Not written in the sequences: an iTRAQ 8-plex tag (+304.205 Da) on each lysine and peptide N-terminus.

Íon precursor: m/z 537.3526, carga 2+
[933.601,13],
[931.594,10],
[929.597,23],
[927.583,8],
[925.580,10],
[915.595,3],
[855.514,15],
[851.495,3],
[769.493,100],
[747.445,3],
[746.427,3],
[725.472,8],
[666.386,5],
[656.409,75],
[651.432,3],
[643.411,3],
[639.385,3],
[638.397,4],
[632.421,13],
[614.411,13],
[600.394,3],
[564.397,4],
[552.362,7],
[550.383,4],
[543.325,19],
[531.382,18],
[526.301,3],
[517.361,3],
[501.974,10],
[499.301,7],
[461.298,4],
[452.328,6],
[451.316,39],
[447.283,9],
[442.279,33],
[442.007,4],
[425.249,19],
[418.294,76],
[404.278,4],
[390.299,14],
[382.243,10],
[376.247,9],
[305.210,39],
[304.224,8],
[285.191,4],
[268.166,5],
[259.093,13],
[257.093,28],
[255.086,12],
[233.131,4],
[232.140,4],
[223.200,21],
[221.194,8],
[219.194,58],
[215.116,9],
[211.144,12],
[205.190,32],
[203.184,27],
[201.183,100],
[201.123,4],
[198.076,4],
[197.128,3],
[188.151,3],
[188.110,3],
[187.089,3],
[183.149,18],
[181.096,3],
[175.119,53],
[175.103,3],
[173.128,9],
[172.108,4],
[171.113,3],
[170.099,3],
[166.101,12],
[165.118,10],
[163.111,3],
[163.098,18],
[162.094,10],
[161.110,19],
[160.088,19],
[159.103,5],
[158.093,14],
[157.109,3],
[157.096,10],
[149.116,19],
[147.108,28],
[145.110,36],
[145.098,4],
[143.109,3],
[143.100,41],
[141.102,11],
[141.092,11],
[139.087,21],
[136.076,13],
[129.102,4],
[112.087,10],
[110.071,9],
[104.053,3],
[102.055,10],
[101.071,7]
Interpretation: ILTPLGR
Reliability: highly likely
Close rivals: none
Chemical formula: C42[13C]7H88N13[15N]O12 | Calculated monoisotopic mass: 1072.6911 Da | Error: -0.5 ppm | Cleavages seen: 5 of 6 | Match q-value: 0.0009 | Neutral mass: 1072.691 Da
Matched peaks:
| m/z | ion |
|---|---|
| 112.087 | imm(R-NH3) |
| 157.109 | y(1)-H2O |
| 158.093 | y(1)-NH3 |
| 175.119 | y(1) |
| 215.116 | y(2)-NH3 |
| 232.140 | y(2) |
| 268.166 | internal PLG |
| 305.210 | cleaved tag |
| 390.299 | a(1) |
| 418.294 | b(1) |
| 425.249 | y(4)-NH3 |
| 442.279 | y(4) |
| 526.301 | y(5)-NH3 |
| 531.382 | b(2) |
| 543.325 | y(5) |
| 614.411 | b(3)-H2O |
| 632.421 | b(3) |
| 638.397 | y(6)-H2O |
| 639.385 | y(6)-NH3 |
| 656.409 | y(6) |

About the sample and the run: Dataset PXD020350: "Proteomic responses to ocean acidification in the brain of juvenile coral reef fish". The sample originates from Acanthochromis polyacanthus. Conditions of this sample: material: whole brain; time: juvenile, 5 weeks old; extract: protein, tryptic peptides, SCX fractionated; mixed channels: control and elevated CO2 (short-term, long-term, inter-generational) for sensitive and tolerant parental phenotypes. Proteolytic enzyme: trypsin. MS/MS acquired on Q Exactive HF.